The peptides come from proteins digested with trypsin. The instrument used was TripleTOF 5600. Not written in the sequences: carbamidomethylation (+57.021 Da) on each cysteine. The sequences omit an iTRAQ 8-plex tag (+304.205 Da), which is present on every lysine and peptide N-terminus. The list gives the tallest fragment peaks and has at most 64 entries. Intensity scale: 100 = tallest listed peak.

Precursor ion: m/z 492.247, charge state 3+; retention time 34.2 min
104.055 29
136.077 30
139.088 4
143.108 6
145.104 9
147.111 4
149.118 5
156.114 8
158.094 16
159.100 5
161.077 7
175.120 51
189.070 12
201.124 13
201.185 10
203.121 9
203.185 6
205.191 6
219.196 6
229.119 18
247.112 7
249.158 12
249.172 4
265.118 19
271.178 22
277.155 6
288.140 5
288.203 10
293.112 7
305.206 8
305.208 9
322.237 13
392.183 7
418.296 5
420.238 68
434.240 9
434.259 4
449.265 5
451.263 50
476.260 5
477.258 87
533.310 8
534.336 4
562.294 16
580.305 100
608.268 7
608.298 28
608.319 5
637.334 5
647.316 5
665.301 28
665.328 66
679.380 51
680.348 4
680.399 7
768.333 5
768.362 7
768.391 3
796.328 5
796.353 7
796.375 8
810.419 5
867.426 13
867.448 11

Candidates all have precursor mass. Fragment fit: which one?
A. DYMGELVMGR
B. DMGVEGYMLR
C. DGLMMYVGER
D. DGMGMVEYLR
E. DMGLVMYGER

It's D: DGMGMVEYLR. The matched b and y ions number 2 for A, 6 for B, 3 for C, 12 for D and 4 for E.

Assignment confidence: very strong, 99%
Peak identities: 104.055: imm. M | 136.077: imm. Y | 158.094: y1-NH3 | 175.120: y1 | 189.070: internal GM | 201.124: internal VE-CO | 229.119: internal VE | 249.158: internal YL-CO | 265.118: internal EY-CO | 271.178: y2-NH3 | 277.155: internal YL | 288.140: internal GMV | 288.203: y2 | 293.112: internal EY | 392.183: internal VEY | 420.238: b1 | 434.240: y3-NH3 | 449.265: a2 | 451.263: y3 | 477.258: b2 | 562.294: y4-H2O | 580.305: y4 | 608.298: b3 | 647.316: b4-H2O | 665.328: b4 | 679.380: y5 | 768.362: a5 | 796.353: b5 | 810.419: y6 | 867.448: y7